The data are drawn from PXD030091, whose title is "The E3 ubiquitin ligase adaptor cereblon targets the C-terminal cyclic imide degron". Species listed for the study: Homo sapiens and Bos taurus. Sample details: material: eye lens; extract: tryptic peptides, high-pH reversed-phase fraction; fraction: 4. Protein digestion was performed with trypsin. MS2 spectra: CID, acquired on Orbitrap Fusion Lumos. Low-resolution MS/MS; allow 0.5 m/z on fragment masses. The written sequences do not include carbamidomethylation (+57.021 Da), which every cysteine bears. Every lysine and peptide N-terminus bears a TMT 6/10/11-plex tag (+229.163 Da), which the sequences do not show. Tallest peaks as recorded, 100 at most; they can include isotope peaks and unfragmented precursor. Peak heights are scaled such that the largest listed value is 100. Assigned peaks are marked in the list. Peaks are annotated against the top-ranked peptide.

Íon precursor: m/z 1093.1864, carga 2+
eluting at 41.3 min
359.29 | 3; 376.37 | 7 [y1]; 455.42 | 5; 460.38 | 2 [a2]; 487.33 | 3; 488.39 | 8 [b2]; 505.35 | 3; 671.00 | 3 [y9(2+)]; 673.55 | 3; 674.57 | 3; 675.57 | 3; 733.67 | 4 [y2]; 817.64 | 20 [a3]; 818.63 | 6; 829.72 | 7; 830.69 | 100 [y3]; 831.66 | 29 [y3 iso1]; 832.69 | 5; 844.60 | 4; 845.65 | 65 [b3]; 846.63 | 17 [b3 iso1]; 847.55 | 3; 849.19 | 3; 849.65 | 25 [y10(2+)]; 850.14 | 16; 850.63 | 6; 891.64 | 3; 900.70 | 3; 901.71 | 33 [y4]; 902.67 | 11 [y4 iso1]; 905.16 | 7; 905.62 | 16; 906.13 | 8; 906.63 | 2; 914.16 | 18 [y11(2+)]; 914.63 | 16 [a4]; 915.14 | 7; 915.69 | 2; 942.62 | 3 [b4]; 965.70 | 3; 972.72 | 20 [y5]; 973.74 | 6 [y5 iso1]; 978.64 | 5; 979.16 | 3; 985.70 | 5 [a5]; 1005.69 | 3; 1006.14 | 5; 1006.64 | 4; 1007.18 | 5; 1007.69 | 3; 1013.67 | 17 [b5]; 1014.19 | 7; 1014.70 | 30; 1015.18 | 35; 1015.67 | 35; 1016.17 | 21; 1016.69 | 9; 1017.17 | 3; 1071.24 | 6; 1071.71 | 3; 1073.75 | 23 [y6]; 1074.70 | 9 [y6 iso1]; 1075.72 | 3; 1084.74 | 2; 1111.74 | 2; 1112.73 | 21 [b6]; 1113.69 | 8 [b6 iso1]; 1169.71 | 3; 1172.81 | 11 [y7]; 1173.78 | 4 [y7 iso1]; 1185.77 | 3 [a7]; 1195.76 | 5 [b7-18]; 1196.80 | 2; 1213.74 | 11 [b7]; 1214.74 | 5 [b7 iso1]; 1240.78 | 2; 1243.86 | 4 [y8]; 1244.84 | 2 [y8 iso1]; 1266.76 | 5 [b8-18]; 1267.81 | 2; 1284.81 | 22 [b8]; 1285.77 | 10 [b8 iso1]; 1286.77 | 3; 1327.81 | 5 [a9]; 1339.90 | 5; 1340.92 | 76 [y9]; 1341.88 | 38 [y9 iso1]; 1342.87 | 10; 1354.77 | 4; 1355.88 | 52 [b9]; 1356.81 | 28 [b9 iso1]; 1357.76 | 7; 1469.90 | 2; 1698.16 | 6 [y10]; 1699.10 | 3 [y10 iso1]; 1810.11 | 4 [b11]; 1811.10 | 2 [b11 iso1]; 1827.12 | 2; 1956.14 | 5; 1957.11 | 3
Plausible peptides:
1) EEKPAVTAAPKK | 0.99
Modifications: only the fixed ones
Elemental formula: C88[13C]16H177N19[15N]4O26
Error: -3.2 ppm
Share of listed intensity explained: 68%
Bond coverage: 11 of 11
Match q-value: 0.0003